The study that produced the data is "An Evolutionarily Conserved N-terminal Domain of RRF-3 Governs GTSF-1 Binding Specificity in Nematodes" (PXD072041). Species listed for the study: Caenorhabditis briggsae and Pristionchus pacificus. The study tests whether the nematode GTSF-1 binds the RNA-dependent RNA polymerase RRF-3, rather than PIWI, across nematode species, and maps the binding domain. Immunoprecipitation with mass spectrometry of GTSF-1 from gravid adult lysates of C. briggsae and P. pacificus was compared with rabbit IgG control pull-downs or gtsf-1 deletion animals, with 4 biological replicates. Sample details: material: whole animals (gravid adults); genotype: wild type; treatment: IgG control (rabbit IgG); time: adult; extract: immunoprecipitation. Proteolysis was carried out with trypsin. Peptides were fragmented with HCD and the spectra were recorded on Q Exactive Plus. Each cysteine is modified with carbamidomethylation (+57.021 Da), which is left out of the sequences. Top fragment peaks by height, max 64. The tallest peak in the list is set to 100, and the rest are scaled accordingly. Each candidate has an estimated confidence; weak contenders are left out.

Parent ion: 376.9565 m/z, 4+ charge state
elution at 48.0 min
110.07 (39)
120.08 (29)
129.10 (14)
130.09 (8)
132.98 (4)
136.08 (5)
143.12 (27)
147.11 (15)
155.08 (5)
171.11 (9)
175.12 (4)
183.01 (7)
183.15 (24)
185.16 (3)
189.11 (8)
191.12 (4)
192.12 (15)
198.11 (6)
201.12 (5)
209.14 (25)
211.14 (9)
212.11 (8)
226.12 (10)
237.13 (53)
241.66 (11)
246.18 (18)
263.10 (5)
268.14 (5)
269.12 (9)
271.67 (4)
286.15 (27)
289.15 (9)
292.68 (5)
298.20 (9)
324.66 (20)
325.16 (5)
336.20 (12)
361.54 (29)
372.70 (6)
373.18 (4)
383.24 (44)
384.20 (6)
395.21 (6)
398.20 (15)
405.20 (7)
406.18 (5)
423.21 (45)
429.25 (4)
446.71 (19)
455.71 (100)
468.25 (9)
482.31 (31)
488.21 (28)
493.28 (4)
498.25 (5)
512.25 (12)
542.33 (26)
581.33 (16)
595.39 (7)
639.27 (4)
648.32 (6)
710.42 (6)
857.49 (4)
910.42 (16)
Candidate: ERHPGAFDIVHVK 0.99
Chemical formula: C68H105N21O18 | Calculated monoisotopic mass: 1503.7946 Da | Intensity explained: 79% | Backbone bonds with an ion: 11 of 12 | Species: Pristionchus pacificus | Neutral mass: 1503.797 Da | Residues whose order the peaks leave open: E1-R2
Fragment ions:
110.07 (39) [immonium H]
120.08 (29) [immonium F]
129.10 (14) [y_1-H2O]
130.09 (8) [y_1-NH3]
132.98 (4) [unassigned]
136.08 (5) [unassigned]
143.12 (27) [unassigned]
147.11 (15) [y_1]
155.08 (5) [internal PG]
171.11 (9) [unassigned]
175.12 (4) [unassigned]
183.01 (7) [unassigned]
183.15 (24) [unassigned]
185.16 (3) [unassigned]
189.11 (8) [unassigned]
191.12 (4) [unassigned]
192.12 (15) [y_3++]
198.11 (6) [unassigned]
201.12 (5) [unassigned]
209.14 (25) [internal VH-CO]
211.14 (9) [unassigned]
212.11 (8) [b_3++]
226.12 (10) [internal PGA]
237.13 (53) [internal VH]
241.66 (11) [y_4++]
246.18 (18) [y_2]
263.10 (5) [internal FD]
268.14 (5) [b_2-H2O]
269.12 (9) [b_2-NH3]
271.67 (4) [unassigned]
286.15 (27) [b_2]
289.15 (9) [b_5++]
292.68 (5) [unassigned]
298.20 (9) [y_5++]
324.66 (20) [b_6++]
325.16 (5) [unassigned]
336.20 (12) [internal VHV]
361.54 (29) [y_10+++]
372.70 (6) [p-NH3++++]
373.18 (4) [internal PGAF]
383.24 (44) [y_3]
384.20 (6) [unassigned]
395.21 (6) [a_3]
398.20 (15) [b_7++]
405.20 (7) [b_3-H2O]
406.18 (5) [b_3-NH3]
423.21 (45) [b_3]
429.25 (4) [y_7++]
446.71 (19) [b_8-H2O++]
455.71 (100) [b_8++]
468.25 (9) [unassigned]
482.31 (31) [y_4]
488.21 (28) [internal PGAFD]
493.28 (4) [y_9++]
498.25 (5) [unassigned]
512.25 (12) [b_9++]
542.33 (26) [unassigned]
581.33 (16) [unassigned]
595.39 (7) [y_5]
639.27 (4) [unassigned]
648.32 (6) [b_6]
710.42 (6) [y_6]
857.49 (4) [y_7]
910.42 (16) [b_8]